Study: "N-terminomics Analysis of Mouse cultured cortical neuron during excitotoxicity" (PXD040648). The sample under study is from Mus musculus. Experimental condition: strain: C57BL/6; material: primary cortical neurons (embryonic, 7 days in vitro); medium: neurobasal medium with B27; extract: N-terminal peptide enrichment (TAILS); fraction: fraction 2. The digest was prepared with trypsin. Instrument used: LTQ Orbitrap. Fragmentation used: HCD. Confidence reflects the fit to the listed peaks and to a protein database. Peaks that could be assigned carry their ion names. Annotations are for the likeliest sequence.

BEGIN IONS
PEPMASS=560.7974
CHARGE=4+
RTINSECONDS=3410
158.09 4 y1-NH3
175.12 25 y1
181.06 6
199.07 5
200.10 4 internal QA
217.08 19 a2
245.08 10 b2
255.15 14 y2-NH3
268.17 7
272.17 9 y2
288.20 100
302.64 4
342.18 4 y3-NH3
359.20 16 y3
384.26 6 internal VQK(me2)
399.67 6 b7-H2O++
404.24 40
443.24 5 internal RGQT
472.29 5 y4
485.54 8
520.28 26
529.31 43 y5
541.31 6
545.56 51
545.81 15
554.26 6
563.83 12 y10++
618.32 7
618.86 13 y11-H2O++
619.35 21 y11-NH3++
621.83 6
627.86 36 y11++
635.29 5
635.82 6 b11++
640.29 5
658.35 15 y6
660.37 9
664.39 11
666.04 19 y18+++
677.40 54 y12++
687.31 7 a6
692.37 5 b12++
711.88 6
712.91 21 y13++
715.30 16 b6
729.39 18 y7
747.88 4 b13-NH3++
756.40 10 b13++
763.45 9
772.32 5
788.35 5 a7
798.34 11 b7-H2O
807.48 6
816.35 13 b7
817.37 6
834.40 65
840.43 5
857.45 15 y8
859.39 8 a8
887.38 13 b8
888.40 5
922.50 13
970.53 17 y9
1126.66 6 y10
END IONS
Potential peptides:
1. DEERGQTAVQK(me2)LQAEGLSPR [90%]
Modified residues: dimethylation on K11
Error: +2.1 ppm
Cleavages seen: 15 of 19
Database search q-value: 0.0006
Source protein: Carbonyl reductase [NADPH] 1 (Cbr1, P48758)
Position in protein: 39-58
Precursor neutral mass: 2239.160 Da
Order not fixed by the main ion series: D1-E2, E3-Q6